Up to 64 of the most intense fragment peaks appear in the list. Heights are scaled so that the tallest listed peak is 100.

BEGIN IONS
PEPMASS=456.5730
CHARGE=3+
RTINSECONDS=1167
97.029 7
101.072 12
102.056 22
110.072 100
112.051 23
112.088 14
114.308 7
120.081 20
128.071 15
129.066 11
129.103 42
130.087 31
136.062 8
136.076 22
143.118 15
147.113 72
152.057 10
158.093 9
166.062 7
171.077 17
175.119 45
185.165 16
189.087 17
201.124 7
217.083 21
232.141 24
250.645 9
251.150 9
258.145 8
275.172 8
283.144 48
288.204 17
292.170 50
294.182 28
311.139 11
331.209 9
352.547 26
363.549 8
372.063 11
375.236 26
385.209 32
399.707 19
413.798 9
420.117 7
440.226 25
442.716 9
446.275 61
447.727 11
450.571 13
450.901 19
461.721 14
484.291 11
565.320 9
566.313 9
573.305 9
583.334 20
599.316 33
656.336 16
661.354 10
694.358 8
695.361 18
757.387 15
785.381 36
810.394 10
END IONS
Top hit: RVEVN[Deamidated]GEHATVR
Certainty: 0.99
Lower-ranked matches: none
Modified residues: deamidation on N5
Calculated mass: 1366.6953 Da
Precursor error: +1.3 ppm
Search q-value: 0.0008
Protein: Tubulin-specific chaperone E (TBCE, Q15813)
Location: 13-24
Measured neutral mass: 1366.697 Da
Residues whose order the peaks leave open: R1-V4, T10-V11
Interpreted peaks:
| m/z | ion |
|---|---|
| 102.056 | E immonium |
| 110.072 | H immonium |
| 112.088 | R-17 immonium |
| 158.093 | y1-17 |
| 175.119 | y1 |
| 292.170 | y5^2+ |
| 375.236 | y3 |
| 442.716 | y8^2+ |
| 446.275 | y4 |
| 450.571 | precursor-18^3+ |
| 450.901 | precursor-17^3+ |
| 461.721 | b8^2+ |
| 484.291 | b4 |
| 565.320 | y5-18 |
| 583.334 | y5 |
| 599.316 | b5 |
| 656.336 | b6 |
| 694.358 | y6-18 |
| 757.387 | a7 |
| 785.381 | b7 |

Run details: The sample material stems from Homo sapiens. Conditions of this sample: time: 3 h; method: label-free. The proteins were cleaved with trypsin. The method of fragmentation was HCD.